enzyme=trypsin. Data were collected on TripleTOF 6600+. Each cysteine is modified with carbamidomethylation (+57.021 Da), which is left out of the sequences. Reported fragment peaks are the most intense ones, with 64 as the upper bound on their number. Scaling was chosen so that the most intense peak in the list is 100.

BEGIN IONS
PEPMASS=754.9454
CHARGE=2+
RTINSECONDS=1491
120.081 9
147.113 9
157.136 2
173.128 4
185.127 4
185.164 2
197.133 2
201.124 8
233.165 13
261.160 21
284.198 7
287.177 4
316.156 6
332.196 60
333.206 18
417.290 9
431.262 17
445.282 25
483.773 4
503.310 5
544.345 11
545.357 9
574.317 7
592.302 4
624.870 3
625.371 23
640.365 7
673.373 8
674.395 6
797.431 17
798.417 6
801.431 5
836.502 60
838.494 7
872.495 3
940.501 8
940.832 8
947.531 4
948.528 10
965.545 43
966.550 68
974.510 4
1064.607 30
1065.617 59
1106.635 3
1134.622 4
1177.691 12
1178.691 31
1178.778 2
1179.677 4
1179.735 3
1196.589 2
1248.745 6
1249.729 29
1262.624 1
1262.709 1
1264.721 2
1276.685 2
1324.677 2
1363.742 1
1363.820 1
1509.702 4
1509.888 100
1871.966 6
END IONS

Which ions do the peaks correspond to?
332.20	b3
836.50	y8
965.55	y9
1064.61	y10
445.28	b4
261.16	b2
431.26	int(FALV)
233.17	a2
1177.69	y11
544.35	b5
948.53	y9-NH3
120.08	immonium F
147.11	y1
417.29	a4
284.20	int(ALV)
640.37	y6
1248.75	y12
503.31	y5
947.53	y9-H2O
624.87	y12++

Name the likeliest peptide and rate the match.
LFALVEPVHVASVK
Chance of being right: 0.99

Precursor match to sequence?
Theoretical m/z = 754.9454, thus error = 0.0 ppm.